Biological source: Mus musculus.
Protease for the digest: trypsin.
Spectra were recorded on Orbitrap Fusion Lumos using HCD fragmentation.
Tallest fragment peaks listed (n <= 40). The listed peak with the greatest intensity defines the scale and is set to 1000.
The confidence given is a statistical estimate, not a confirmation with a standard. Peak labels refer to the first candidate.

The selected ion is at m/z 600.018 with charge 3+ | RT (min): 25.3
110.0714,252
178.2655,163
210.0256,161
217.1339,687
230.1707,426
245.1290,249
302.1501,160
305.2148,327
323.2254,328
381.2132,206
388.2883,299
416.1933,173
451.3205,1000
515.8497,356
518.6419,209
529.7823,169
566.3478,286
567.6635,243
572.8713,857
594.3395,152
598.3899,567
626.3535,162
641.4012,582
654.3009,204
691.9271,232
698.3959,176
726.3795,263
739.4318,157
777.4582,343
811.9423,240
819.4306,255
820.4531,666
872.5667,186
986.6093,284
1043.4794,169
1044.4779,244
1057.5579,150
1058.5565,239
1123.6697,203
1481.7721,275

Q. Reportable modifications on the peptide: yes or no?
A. Affirmative: a TMTpro tag on K8 and a TMTpro tag on K10.

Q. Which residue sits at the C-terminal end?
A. Lysine [K].

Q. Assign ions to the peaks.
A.
110.0714 → imm H
217.1339 → a2
245.1290 → b2
302.1501 → b3
305.2148 → tag ion
416.1933 → b4
451.3205 → y1
515.8497 → y3^2
518.6419 → y8^3
567.6635 → y9^3
572.8713 → y4^2
594.3395 → p-NH3^3
598.3899 → y2
641.4012 → y5^2
654.3009 → b6
691.9271 → y6^2
777.4582 → y8^2

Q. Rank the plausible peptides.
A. PFGNTHNK(+304.21)FK(+304.21) [99%]